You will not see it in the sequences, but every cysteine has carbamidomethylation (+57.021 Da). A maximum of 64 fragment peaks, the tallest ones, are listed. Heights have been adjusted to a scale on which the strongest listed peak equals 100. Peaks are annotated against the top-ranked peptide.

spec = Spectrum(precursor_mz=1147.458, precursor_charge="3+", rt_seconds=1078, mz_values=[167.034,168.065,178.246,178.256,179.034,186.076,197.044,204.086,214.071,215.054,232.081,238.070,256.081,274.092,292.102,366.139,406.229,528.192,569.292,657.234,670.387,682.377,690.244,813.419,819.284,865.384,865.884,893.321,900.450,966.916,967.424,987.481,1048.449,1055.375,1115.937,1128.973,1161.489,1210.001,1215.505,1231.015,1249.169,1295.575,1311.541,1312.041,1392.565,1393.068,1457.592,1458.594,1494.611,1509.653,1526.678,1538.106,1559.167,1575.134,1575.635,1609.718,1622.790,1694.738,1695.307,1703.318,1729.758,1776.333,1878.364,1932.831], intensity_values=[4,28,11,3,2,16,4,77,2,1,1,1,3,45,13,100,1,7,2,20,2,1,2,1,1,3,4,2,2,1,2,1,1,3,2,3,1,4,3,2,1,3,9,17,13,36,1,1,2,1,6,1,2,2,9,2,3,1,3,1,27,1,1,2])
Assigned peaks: y4+ 406.23; y5+ 569.29; y6+ 682.38; y7+ 813.42; y8+ 900.45; y9+ 987.48; ox HexNAc-2H2O 168.07; ox HexNAc-H2O 186.08; ox HexNAc 204.09; ox NeuAc-H2O 274.09; ox NeuAc 292.10; ox HexHexNAc 366.14; ox Hex2HexNAc 528.19; ox HexHexNAcNeuAc 657.23; Y1++ 865.38; Y2++ 966.92; Y4++ 1128.97; Y5++ 1210.00; Y0+ 1526.68; Y1+ 1729.76; Y2+ 1932.83; Y1++ 13C 865.88; Y2++ 13C 967.42
Sequence: YDFN[Glycan:HexNAc4Hex5NeuAc1]SSMLYSTAK - 0.90
Mods: an N-glycan of composition HexNAc4Hex5NeuAc1 on N4; Calculated monoisotopic mass: 3439.3529 Da; Explained intensity: 69%; Protein match: Apolipoprotein B-100 (APOB, P04114); Organism: Homo sapiens; Precursor neutral mass: 3439.352 Da; Order not shown by the fragments: Y1-N4, S10-K13

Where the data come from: Sample species: Homo sapiens. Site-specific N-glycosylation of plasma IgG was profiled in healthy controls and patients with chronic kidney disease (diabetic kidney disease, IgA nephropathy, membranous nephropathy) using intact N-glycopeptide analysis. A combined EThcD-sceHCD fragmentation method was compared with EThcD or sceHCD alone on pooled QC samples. Experimental condition: material: blood plasma IgG; clinical group: healthy control. Cleaved with trypsin. Spectra were acquired by HCD fragmentation; the instrument was Orbitrap Fusion Lumos.